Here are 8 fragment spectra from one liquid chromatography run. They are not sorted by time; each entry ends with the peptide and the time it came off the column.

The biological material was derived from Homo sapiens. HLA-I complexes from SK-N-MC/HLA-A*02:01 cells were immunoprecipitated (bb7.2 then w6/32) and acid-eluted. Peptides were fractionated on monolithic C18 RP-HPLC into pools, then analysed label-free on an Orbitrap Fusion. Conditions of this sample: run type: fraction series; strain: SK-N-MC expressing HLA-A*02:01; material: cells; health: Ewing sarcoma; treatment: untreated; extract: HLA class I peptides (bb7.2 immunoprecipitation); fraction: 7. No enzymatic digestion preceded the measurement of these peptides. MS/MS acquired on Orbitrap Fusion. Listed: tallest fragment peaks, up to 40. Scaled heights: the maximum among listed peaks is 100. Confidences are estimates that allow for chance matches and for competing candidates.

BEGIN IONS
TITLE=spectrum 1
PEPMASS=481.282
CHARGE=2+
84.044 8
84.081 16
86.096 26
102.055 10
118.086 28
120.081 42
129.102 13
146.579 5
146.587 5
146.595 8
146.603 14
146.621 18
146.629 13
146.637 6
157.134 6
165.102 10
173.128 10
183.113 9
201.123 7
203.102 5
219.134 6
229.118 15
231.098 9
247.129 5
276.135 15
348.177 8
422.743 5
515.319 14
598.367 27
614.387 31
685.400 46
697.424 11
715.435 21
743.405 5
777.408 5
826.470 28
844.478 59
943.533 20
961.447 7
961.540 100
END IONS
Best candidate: KSLSVVTEV
P(correct): 0.99
Fragment matches: {"118.086": "y1", "247.129": "y2", "348.177": "y3", "515.319": "b5", "614.387": "b6", "715.435": "b7", "844.478": "b8", "422.743": "b8++", "229.118": "y2-H2O", "697.424": "b7-H2O", "826.470": "b8-H2O", "84.044": "imm. E-H2O", "84.081": "imm. K-NH3", "86.096": "imm. L/I", "102.055": "imm. E"}
RT: 49.4 min

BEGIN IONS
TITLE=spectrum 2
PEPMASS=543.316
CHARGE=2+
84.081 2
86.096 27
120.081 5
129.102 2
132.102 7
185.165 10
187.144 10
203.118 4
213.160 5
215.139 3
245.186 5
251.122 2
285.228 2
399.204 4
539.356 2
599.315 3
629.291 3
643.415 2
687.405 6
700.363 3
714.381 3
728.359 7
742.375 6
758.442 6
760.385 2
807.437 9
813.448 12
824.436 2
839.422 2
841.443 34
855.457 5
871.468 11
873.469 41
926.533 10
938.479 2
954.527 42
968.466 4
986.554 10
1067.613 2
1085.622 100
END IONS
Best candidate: VLDDRELLL
P(correct): 0.99
Fragment matches: {"132.102": "y1", "245.186": "y2", "643.415": "y5", "758.442": "y6", "873.469": "y7", "986.554": "y8", "213.160": "b2", "599.315": "b5", "728.359": "b6", "841.443": "b7", "954.527": "b8", "855.457": "y7-H2O", "185.165": "a2", "700.363": "a6", "813.448": "a7", "926.533": "a8", "1085.622": "precursor", "86.096": "imm. L/I"}
RT: 77.4 min

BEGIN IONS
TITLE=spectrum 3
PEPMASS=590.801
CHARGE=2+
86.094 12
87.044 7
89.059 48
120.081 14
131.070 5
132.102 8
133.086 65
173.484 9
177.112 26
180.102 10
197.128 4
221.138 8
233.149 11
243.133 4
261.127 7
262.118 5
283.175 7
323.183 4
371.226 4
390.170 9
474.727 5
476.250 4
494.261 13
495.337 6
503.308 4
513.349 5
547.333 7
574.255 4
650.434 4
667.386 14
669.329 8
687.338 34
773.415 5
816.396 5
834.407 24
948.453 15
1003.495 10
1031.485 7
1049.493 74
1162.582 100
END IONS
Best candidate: IM[Oxidation]EPSIFNTL
P(correct): 0.99
Fragment matches: {"132.102": "y1", "233.149": "y2", "494.261": "y4", "261.127": "b2", "390.170": "b3", "574.255": "b5", "687.338": "b6", "834.407": "b7", "948.453": "b8", "1049.493": "b9", "476.250": "y4-H2O", "773.415": "y7-H2O", "197.128": "b2-CH4SO", "669.329": "b6-H2O", "816.396": "b7-H2O", "1031.485": "b9-H2O", "262.118": "int. FN", "86.094": "imm. L/I", "120.081": "imm. F"}
RT: 96.4 min

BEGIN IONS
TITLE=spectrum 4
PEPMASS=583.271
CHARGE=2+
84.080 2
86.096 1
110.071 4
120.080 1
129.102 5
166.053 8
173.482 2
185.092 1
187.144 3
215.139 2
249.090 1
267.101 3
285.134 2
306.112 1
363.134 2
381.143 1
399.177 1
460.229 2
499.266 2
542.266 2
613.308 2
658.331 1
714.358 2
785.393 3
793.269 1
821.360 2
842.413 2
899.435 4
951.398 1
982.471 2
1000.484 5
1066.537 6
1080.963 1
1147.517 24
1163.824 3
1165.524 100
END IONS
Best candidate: TLFHNTAGGTM[Oxidation]
P(correct): 0.99
Fragment matches: {"166.053": "y1", "267.101": "y2", "381.143": "y4", "951.398": "y9", "215.139": "b2", "499.266": "b4", "613.308": "b5", "714.358": "b6", "785.393": "b7", "842.413": "b8", "899.435": "b9", "1000.484": "b10", "249.090": "y2-H2O", "306.112": "y3-H2O", "363.134": "y4-H2O", "982.471": "b10-H2O", "187.144": "a2", "1165.524": "precursor", "399.177": "int. FHN", "86.096": "imm. L/I", "110.071": "imm. H", "120.080": "imm. F"}
RT: 35.7 min

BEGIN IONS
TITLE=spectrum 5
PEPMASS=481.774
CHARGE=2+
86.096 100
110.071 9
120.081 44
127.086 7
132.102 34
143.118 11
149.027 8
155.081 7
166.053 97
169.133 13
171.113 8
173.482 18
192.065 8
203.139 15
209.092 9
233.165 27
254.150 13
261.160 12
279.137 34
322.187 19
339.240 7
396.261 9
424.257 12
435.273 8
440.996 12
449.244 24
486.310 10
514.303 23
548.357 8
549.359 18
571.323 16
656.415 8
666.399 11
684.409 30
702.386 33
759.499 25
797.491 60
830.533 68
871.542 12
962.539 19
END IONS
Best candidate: FLGPVGLIM[Oxidation]
P(correct): 0.90
Other possibilities: LFPNVLLM[Oxidation] [0.05]
Fragment matches (first sequence): {"166.053": "y1", "279.137": "y2", "449.244": "y4", "702.386": "y7", "261.160": "b2", "514.303": "b5", "571.323": "b6", "684.409": "b7", "797.491": "b8", "666.399": "b7-H2O", "233.165": "a2", "486.310": "a5", "656.415": "a7", "962.539": "precursor", "127.086": "int. GP-CO", "143.118": "int. LG-CO", "155.081": "int. GP", "171.113": "int. LG", "254.150": "int. GPV", "86.096": "imm. L/I", "120.081": "imm. F"}
RT: 97.4 min

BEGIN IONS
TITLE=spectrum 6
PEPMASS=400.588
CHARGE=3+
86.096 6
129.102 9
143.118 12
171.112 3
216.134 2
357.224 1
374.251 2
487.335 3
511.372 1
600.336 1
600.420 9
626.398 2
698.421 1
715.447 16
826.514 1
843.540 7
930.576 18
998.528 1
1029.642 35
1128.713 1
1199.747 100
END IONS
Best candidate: GLVSKDLIRKA
P(correct): 0.99
Fragment matches: {"374.251": "y3", "487.335": "y4", "600.420": "y5", "715.447": "y6", "843.540": "y7", "930.576": "y8", "1029.642": "y9", "171.112": "b2", "600.336": "b6", "357.224": "y3-NH3", "698.421": "y6-NH3", "143.118": "a2", "1199.747": "precursor", "216.134": "int. SK", "511.372": "int. LIRK", "86.096": "imm. L/I"}
RT: 39.8 min

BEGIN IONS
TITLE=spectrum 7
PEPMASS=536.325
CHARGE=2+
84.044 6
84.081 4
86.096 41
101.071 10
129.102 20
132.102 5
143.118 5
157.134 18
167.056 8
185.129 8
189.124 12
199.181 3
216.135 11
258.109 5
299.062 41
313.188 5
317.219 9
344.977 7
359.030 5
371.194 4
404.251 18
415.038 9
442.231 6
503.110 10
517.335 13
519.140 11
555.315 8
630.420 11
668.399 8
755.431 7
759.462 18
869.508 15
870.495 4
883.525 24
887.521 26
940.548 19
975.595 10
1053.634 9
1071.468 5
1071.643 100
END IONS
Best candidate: ALQELLSKGL
P(correct): 0.99
Fragment matches: {"132.102": "y1", "189.124": "y2", "317.219": "y3", "404.251": "y4", "517.335": "y5", "630.420": "y6", "759.462": "y7", "887.521": "y8", "185.129": "b2", "313.188": "b3", "442.231": "b4", "555.315": "b5", "668.399": "b6", "755.431": "b7", "883.525": "b8", "940.548": "b9", "869.508": "y8-H2O", "870.495": "y8-NH3", "157.134": "a2", "1071.643": "precursor", "216.135": "int. SK", "258.109": "int. QE", "371.194": "int. LQE", "84.044": "imm. E-H2O", "84.081": "imm. K-NH3", "86.096": "imm. L/I", "101.071": "imm. Q"}
RT: 74.8 min

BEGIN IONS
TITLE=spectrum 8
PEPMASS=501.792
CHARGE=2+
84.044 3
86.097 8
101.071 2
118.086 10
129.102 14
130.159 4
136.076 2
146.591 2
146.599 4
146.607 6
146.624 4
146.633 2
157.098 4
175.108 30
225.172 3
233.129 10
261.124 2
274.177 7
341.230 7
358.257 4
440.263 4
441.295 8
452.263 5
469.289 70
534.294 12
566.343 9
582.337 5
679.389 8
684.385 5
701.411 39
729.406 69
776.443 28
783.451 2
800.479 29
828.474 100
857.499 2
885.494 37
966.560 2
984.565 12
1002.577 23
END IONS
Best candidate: RLAQPYVGV
P(correct): 0.99
Fragment matches: {"118.086": "y1", "175.108": "y2", "274.177": "y3", "534.294": "y5", "341.230": "b3", "469.289": "b4", "566.343": "b5", "729.406": "b6", "828.474": "b7", "885.494": "b8", "157.098": "y2-H2O", "452.263": "b4-NH3", "441.295": "a4", "701.411": "a6", "800.479": "a7", "857.499": "a8", "1002.577": "precursor", "233.129": "int. PY-CO", "261.124": "int. PY", "84.044": "imm. Q-NH3", "86.097": "imm. L/I", "101.071": "imm. Q", "136.076": "imm. Y"}
RT: 51.9 min